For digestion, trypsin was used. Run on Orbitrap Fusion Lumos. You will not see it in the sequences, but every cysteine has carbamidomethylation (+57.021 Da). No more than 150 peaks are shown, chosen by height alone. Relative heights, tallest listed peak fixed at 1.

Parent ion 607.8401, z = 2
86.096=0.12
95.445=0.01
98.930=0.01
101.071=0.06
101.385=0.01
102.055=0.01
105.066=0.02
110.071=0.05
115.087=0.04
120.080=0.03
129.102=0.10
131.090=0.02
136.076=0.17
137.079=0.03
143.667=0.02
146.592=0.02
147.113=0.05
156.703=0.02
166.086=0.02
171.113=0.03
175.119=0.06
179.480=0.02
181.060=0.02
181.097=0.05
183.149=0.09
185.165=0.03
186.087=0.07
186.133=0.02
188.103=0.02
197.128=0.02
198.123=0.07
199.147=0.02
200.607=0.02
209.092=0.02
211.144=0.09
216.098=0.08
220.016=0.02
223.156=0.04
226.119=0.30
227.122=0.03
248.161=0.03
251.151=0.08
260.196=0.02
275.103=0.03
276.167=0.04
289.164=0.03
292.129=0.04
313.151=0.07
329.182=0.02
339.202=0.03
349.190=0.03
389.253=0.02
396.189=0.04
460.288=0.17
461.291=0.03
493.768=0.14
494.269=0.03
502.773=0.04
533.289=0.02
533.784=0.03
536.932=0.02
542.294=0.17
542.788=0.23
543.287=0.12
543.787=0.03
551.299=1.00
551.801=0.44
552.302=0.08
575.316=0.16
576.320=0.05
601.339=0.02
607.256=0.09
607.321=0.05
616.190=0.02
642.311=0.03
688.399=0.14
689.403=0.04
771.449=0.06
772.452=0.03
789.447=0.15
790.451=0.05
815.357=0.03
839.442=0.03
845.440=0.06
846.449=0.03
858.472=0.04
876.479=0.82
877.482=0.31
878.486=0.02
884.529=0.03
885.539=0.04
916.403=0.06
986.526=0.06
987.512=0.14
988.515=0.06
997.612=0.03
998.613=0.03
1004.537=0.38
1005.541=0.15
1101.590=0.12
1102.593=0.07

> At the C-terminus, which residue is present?
Arginine (R)

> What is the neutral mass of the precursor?
(m/z − 1.00728) × 2 = 1213.666 Da.

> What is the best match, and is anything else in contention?
- IPQSTIDAITR	0.99

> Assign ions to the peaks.
- imm. L/I, 86.10
- imm. Q, 101.07
- y1+, 175.12
- a2+, 183.15
- PQ-CO internal, 198.12
- b2+, 211.14
- PQ internal, 226.12
- PQ internal isotope, 227.12
- y2+, 276.17
- PQS internal, 313.15
- b3+, 339.20
- y3+, 389.25
- y4+, 460.29
- y4+ isotope, 461.29
- y9-H2O++, 493.77
- y9-H2O++ isotope, 494.27
- y9++, 502.77
- y10-H2O++, 542.29
- y10-NH3++, 542.79
- y10-NH3++ isotope, 543.29
- y10-NH3++ 2nd isotope, 543.79
- y10++, 551.30
- y10++ isotope, 551.80
- y10++ 2nd isotope, 552.30
- y5+, 575.32
- y5+ isotope, 576.32
- PQSTID internal, 642.31
- y6+, 688.40
- y6+ isotope, 689.40
- y7+, 789.45
- y7+ isotope, 790.45
- y8-H2O+, 858.47
- y8+, 876.48
- y8+ isotope, 877.48
- y8+ 2nd isotope, 878.49
- y9-H2O+, 986.53
- y9-NH3+, 987.51
- y9-NH3+ isotope, 988.52
- y9+, 1004.54
- y9+ isotope, 1005.54
- y10+, 1101.59
- y10+ isotope, 1102.59
Likely interfering peptide: SQLIVNGNVIR, 2+, precursor 606.86. Ions: b2+ 216.10, b3+ 329.18, y7+ 771.45, y8+ 884.53, y9+ 997.61